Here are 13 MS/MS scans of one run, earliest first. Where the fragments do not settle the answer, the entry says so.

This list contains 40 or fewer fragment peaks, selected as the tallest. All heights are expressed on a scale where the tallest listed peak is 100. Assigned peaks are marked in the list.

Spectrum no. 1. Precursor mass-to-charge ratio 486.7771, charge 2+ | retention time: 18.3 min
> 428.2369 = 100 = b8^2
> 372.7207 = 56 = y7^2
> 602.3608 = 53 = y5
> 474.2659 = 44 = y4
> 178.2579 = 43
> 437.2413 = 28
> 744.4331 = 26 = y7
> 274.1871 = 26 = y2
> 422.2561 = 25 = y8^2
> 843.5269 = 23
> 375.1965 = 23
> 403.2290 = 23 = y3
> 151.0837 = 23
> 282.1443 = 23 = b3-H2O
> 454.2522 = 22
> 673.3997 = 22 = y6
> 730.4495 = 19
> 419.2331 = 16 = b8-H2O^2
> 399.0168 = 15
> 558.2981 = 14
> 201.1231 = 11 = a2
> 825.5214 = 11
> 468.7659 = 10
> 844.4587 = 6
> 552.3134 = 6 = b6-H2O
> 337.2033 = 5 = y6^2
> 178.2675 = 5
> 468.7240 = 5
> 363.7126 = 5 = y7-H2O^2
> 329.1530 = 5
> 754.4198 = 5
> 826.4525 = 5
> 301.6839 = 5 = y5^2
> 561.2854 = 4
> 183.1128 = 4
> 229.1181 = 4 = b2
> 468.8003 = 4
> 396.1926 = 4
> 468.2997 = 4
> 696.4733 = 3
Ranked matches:
* EVAAKAERV [secure]
PTMs: none; Chemical formula: C41H73N13O14; Calculated monoisotopic mass: 971.5400 Da; Error: -0.4 ppm; Residues whose order the peaks leave open: none
Likely also present: KLGGVIKEK, 2+, precursor 486.32. Ions: b7 696.4733, y7 730.4495, b8 825.5214, y8 843.5269

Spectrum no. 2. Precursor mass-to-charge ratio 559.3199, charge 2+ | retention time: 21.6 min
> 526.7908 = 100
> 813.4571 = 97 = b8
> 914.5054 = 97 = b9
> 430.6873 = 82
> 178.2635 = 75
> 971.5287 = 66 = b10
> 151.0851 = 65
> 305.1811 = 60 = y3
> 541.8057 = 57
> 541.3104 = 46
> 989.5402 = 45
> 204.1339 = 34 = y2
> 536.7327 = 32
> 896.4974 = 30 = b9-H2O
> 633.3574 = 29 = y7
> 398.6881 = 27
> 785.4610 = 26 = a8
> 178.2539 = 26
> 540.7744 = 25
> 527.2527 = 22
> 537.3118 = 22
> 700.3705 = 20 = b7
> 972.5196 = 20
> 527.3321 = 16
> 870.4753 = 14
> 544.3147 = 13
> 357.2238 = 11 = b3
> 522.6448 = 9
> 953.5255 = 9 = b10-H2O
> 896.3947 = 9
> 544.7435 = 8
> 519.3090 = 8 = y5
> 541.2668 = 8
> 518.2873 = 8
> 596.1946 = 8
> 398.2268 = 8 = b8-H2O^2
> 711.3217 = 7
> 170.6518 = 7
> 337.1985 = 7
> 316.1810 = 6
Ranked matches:
* SLRQGGTLTGK [secure]
PTMs: none; Chemical formula: C46H84N16O16; Calculated monoisotopic mass: 1116.6251 Da; Error: +0.1 ppm; Residues whose order the peaks leave open: S1-R3

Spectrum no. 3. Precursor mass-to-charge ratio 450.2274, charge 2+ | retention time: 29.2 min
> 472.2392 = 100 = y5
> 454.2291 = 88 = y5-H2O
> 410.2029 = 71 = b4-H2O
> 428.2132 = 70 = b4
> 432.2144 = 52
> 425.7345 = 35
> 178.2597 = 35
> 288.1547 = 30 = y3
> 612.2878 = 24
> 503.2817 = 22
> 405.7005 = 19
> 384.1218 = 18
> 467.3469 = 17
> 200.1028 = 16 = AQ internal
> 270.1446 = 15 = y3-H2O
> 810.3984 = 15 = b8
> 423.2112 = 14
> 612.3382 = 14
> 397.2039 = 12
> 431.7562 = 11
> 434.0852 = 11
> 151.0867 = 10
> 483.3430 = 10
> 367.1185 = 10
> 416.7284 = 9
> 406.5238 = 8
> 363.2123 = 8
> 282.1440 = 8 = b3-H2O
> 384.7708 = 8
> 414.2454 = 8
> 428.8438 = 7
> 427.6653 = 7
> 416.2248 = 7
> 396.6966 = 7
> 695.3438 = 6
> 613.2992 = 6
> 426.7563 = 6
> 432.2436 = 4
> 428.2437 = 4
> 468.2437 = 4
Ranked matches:
* EVAQPSPTA [probable]
PTMs: none; Chemical formula: C38H62N10O15; Calculated monoisotopic mass: 898.4396 Da; Error: +0.7 ppm; Residues whose order the peaks leave open: E1-Q4, P5-S6, P7-T8

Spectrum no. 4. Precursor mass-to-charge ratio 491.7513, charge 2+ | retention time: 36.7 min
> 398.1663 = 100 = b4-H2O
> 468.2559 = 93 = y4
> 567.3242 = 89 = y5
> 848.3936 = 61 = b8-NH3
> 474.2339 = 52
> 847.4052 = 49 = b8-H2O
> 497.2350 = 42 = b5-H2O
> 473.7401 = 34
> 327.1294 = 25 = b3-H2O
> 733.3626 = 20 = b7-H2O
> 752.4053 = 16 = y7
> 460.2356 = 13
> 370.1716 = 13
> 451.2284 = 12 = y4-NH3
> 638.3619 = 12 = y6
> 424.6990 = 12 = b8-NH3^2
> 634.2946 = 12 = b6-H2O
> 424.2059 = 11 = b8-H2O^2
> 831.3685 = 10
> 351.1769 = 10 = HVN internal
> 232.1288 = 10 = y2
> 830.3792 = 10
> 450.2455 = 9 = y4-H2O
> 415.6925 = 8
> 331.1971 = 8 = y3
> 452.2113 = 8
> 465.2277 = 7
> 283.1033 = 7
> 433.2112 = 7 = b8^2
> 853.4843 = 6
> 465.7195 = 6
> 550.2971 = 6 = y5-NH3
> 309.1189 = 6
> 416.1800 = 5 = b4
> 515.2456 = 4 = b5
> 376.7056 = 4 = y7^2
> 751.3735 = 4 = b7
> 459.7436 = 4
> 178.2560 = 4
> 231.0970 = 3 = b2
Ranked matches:
* ETNAVHVNV [secure]
PTMs: none; Chemical formula: C41H67N13O15; Calculated monoisotopic mass: 981.4880 Da; Error: +0.1 ppm; Residues whose order the peaks leave open: E1-T2

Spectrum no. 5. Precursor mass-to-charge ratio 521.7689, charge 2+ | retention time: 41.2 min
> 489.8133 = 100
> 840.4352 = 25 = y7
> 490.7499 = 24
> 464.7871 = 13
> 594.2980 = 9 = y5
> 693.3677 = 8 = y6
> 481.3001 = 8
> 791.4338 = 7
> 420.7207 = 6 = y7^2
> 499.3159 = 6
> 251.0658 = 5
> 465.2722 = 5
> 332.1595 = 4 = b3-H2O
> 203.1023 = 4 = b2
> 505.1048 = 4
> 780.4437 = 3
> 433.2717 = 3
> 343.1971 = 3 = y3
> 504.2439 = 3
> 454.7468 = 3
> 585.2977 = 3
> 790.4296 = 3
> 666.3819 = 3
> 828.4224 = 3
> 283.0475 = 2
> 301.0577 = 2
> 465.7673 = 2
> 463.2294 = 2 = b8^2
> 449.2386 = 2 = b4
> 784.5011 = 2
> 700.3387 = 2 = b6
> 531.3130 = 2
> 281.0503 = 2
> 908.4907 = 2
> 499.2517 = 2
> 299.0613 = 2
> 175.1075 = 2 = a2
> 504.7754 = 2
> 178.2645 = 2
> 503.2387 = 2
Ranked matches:
* TTFVNHPQV [secure]
PTMs: none; Chemical formula: C47H71N13O14; Calculated monoisotopic mass: 1041.5243 Da; Error: -1.1 ppm; Residues whose order the peaks leave open: N5-H6, P7-Q8

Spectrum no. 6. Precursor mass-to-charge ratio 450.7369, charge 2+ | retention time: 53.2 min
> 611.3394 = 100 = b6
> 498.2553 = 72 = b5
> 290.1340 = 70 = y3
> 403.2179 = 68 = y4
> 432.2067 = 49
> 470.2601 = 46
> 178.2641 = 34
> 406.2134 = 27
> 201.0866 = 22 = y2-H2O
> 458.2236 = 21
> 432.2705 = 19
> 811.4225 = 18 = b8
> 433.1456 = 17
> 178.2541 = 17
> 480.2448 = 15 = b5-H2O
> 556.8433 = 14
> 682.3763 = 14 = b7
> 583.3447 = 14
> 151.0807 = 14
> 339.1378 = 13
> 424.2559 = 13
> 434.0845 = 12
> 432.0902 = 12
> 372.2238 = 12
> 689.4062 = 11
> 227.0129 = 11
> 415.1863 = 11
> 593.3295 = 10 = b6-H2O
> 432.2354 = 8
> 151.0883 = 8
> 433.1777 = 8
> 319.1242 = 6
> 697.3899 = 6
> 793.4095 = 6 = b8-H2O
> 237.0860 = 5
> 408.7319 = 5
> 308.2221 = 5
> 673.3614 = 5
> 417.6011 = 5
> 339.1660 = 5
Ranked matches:
* ETPGIIAEA [secure]
PTMs: none; Chemical formula: C39H65N9O15; Calculated monoisotopic mass: 899.4600 Da; Error: -0.8 ppm; Residues whose order the peaks leave open: E1-I5
Likely also present: EVAGIINDA, 2+, precursor 451.23. Ions: y3 319.1242, y4 432.2067, b5 470.2601, b6 583.3447, b7 697.3899

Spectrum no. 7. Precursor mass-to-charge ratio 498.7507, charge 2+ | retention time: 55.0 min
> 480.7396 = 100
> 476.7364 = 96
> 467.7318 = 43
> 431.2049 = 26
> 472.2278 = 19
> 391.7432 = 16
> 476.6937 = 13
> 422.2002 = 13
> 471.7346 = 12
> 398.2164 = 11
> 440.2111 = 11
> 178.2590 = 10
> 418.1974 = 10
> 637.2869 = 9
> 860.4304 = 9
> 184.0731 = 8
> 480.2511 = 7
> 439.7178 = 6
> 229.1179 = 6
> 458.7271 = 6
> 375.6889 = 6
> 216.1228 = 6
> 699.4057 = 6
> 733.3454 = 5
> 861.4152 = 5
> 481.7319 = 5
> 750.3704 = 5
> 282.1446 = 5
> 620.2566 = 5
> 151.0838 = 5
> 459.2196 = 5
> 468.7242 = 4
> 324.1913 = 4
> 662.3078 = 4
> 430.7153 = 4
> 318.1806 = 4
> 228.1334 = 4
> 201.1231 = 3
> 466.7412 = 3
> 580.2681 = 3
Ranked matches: unknown

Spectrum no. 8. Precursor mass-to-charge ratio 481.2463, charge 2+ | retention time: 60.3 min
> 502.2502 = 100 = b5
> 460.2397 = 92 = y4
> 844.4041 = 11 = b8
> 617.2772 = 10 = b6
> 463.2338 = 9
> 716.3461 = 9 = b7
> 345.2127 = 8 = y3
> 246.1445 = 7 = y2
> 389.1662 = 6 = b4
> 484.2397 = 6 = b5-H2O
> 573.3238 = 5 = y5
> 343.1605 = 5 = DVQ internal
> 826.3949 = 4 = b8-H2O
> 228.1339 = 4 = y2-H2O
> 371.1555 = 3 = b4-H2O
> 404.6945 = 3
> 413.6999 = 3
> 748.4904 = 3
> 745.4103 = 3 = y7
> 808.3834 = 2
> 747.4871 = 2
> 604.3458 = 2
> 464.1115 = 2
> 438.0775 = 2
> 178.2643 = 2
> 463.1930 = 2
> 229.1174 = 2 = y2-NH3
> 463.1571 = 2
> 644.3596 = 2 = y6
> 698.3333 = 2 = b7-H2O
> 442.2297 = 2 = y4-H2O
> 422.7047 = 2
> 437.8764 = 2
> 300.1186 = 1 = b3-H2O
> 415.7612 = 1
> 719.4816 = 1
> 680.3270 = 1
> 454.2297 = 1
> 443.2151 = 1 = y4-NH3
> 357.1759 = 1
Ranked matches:
* DTTAIDVQV [secure]
PTMs: none; Chemical formula: C40H68N10O17; Calculated monoisotopic mass: 960.4764 Da; Error: +1.7 ppm; Residues whose order the peaks leave open: D1-T2

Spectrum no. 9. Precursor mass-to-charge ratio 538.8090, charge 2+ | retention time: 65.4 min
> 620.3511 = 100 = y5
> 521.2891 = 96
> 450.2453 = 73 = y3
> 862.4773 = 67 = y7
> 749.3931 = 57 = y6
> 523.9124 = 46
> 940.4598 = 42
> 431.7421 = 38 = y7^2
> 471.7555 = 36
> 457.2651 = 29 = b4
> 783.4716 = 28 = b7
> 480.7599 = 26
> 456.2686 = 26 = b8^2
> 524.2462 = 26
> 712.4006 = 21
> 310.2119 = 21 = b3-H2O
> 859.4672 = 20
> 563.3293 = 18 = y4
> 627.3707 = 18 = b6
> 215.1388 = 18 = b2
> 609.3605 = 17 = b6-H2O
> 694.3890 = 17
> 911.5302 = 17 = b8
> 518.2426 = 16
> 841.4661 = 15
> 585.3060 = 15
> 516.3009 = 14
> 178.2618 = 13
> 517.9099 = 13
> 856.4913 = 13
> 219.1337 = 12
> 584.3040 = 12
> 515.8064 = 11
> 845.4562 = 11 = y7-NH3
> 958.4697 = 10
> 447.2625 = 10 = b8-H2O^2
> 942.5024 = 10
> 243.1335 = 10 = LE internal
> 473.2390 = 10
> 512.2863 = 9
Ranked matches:
* LTLEGIRQF [secure]
PTMs: none; Chemical formula: C49H81N13O14; Calculated monoisotopic mass: 1075.6026 Da; Error: +0.8 ppm; Residues whose order the peaks leave open: L1-T2

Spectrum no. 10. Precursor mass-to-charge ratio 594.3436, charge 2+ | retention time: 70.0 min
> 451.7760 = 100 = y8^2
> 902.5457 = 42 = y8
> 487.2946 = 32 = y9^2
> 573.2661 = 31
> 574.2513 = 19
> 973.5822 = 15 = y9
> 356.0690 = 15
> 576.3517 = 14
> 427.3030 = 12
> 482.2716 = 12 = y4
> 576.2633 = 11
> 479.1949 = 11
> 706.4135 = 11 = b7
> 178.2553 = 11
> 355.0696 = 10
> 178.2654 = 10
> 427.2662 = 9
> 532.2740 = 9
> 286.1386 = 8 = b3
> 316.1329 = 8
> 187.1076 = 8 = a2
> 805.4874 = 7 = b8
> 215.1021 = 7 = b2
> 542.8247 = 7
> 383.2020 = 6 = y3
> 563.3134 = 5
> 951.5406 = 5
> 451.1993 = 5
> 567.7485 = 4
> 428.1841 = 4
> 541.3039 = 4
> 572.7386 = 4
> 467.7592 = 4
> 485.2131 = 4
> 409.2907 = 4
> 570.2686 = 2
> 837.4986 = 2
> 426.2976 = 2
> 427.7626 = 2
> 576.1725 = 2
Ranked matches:
* DVAPPLIVHNI [probable]
PTMs: none; Chemical formula: C55H90N14O15; Calculated monoisotopic mass: 1186.6710 Da; Error: +1.4 ppm; Residues whose order the peaks leave open: D1-V2, P4-I7, H9-I11

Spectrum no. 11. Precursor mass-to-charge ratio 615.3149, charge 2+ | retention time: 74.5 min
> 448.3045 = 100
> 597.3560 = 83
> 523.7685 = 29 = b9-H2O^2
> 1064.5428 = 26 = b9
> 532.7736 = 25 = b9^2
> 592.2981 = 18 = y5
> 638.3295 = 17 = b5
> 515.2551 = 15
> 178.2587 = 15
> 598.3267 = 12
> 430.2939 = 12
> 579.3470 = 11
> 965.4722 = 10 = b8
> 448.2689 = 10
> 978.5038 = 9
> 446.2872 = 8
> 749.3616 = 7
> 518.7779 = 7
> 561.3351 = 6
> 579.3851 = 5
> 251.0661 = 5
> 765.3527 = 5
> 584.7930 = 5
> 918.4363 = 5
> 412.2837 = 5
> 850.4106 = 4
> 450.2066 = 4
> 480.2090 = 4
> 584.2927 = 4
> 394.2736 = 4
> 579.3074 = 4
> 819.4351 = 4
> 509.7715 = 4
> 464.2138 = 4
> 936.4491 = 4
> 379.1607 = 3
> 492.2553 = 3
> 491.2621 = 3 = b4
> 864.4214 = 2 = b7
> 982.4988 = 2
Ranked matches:
* KTFNFPETVF [secure]
PTMs: none; Chemical formula: C60H84N12O16; Calculated monoisotopic mass: 1228.6128 Da; Error: +2.0 ppm; Residues whose order the peaks leave open: K1-N4, P6-E7

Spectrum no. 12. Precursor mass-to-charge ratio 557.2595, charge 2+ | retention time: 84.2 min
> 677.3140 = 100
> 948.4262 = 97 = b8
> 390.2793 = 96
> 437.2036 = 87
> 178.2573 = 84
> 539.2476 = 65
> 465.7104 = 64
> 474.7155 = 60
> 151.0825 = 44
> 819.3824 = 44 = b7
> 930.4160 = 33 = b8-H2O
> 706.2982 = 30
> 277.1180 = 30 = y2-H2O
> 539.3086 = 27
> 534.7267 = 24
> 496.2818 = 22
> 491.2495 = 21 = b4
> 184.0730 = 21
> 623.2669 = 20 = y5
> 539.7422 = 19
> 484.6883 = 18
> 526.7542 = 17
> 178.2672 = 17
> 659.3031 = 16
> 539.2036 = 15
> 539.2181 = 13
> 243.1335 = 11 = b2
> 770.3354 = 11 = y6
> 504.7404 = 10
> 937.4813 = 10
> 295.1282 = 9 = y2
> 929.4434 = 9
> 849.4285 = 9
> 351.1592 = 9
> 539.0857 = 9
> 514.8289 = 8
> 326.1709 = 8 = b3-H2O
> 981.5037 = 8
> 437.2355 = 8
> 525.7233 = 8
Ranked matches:
* IETFDVNEF [probable]
PTMs: none; Chemical formula: C51H72N10O18; Calculated monoisotopic mass: 1112.5026 Da; Error: +1.7 ppm; Residues whose order the peaks leave open: I1-E2, D5-N7

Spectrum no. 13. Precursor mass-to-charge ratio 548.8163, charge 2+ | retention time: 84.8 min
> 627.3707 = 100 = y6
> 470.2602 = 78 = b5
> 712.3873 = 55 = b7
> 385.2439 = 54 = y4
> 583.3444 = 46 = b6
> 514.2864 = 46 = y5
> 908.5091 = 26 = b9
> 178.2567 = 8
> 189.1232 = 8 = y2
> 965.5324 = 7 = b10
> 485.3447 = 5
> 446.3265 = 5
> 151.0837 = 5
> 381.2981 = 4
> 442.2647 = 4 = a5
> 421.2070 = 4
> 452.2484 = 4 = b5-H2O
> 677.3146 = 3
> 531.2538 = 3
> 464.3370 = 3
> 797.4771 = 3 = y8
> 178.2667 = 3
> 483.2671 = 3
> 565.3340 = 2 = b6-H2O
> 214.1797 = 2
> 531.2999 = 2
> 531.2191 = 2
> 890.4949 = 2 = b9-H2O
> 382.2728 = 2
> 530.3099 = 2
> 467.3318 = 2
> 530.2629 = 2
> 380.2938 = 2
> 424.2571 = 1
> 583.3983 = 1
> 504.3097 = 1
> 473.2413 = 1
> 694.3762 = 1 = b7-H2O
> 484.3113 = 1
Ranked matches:
* EVAGILEPVGL [secure]
PTMs: none; Chemical formula: C50H85N11O16; Calculated monoisotopic mass: 1095.6176 Da; Error: +0.4 ppm; Residues whose order the peaks leave open: E1-A3, G4-I5, P8-V9

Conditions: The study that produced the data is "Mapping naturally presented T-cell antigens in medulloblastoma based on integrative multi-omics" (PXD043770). Species: Homo sapiens. Conditions of this sample: material: brain tumor tissue; clinical group: medulloblastoma; extract: HLA class I immunoprecipitation (W6/32). Digestion enzyme: none used. How were the spectra acquired? On Orbitrap Fusion Lumos, using CID.